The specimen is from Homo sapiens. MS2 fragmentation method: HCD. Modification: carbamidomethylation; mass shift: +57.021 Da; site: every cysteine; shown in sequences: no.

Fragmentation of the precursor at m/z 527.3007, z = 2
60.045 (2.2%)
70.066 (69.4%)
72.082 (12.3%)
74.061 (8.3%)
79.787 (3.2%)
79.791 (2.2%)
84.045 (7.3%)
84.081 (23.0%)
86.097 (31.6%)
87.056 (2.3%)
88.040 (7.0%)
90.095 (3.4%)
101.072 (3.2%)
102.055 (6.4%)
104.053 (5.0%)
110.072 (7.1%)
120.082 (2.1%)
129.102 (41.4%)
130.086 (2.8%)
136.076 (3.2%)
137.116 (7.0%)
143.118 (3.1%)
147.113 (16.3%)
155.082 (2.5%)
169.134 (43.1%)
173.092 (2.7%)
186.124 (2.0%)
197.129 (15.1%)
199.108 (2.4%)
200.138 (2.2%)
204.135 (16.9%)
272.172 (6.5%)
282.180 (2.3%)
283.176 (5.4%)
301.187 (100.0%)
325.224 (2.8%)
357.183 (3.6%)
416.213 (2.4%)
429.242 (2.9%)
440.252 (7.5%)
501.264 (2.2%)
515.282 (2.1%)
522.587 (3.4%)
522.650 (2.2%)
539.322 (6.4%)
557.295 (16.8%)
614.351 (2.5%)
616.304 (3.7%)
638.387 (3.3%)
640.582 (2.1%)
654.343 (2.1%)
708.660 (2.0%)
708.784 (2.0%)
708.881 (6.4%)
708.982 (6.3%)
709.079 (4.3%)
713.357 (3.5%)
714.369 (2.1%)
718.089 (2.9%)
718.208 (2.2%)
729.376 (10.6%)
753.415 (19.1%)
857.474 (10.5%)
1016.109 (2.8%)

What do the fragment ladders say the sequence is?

With m/z 527.3007 and charge 2+, the precursor has a neutral mass of 1052.587 Da.

y ladder, read from the C-terminal end, beginning with water plus a proton (19.018):
y1 147.113: +128.095 = K
y2 204.135: +57.022 = G
y3 301.187: +97.052 = P
y4 416.213: +115.026 = D
y5 515.282: +99.069 = V
y6 614.351: +99.069 = V
y7 729.376: +115.025 = D
y8 857.474: +128.098 = K
MH+ - last y ion: 196.12 = possibly P + V (order not shown)

b-ion series, N-terminus onward, starting at 1.007 (a proton):
b2 197.129: +196.122 = possibly P + V (order not shown)
b3 325.224: +128.095 = K
b4 440.252: +115.028 = D
b5 539.322: +99.070 = V
b6 638.387: +99.065 = V
b7 753.415: +115.028 = D
Last b -> MH+ - H2O (whole peptide): 282.17 = an unread stretch

Sequence with mass gaps: <196.122>KDVVDPGK.

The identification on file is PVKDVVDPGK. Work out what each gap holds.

196.122 Da is PV, whose residues add up to 196.121.
The whole peptide comes to 1052.587 Da, against 1052.587 measured.

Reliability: very high
Annotated peaks:
y1 +K 147.11
y2 +G 204.14
y3 +P 301.19
y4 +D 416.21
y5 +V 515.28
y6 +V 614.35
y7 +D 729.38
y8 +K 857.47
y8^2 429.24
b2 +PV 197.13
b3 +K 325.22
b4 +D 440.25
b5 +V 539.32
b6 +V 638.39
b7 +D 753.42
y1-H2O 129.10
y1-NH3 130.09
y2-H2O 186.12
y3-H2O 283.18
a2 169.13
PG internal 155.08
P immonium 70.07
V immonium 72.08
K-NH3 immonium 84.08
D immonium 88.04